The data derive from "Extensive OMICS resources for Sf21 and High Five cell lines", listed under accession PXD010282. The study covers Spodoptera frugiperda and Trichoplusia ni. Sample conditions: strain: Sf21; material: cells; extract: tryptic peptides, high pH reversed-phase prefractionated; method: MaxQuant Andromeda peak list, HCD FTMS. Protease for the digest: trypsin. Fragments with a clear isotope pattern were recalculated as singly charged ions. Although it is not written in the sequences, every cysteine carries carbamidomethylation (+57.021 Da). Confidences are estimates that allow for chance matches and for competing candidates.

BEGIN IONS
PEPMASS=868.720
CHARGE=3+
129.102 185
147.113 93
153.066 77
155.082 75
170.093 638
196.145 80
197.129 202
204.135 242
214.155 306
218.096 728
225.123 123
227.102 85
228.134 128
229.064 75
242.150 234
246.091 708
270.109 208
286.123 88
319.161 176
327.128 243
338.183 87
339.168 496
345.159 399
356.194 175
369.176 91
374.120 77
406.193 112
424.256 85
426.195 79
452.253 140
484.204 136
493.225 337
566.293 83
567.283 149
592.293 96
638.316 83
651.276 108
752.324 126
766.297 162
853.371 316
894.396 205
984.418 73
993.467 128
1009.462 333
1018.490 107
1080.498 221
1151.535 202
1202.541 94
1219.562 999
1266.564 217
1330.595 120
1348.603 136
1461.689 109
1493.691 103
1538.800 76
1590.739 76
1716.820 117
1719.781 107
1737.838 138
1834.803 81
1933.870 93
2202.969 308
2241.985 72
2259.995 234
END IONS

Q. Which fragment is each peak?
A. 129.10 y1-H2O; 147.11 y1; 155.08 int GP; 218.10 a2; 227.10 int EP; 229.06 b2-NH3; 246.09 b2; 270.11 int PGD; 327.13 int GPGD; 345.16 b3; 369.18 int PGDV; 374.12 int DEE; 484.20 int PGDVD; 651.28 y5; 766.30 y6; 894.40 y7; 993.47 y8; 1202.54 y10-NH3; 1219.56 y10; 1330.60 y11-H2O; 1348.60 y11; 1461.69 y12; 1590.74 y13; 1719.78 y14; 1834.80 y15; 1933.87 y16; 2202.97 y19; 2241.99 y20-H2O; 2260.00 y20

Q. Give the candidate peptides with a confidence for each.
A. NMVGPGDVDEELEPEVKDECNTK
Conf.: 99%

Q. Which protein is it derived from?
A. Splicing factor 45 (LOC118279090, A0A9R0ERX5, Spodoptera frugiperda), residues 312 to 334 (other genes whose proteins hold it: 2).

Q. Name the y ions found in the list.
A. y1, y5, y6, y7, y8, y10, y11, y12, y13, y14, y15, y16, y19 and y20.

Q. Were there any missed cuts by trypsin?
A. 1 skipped, after K17.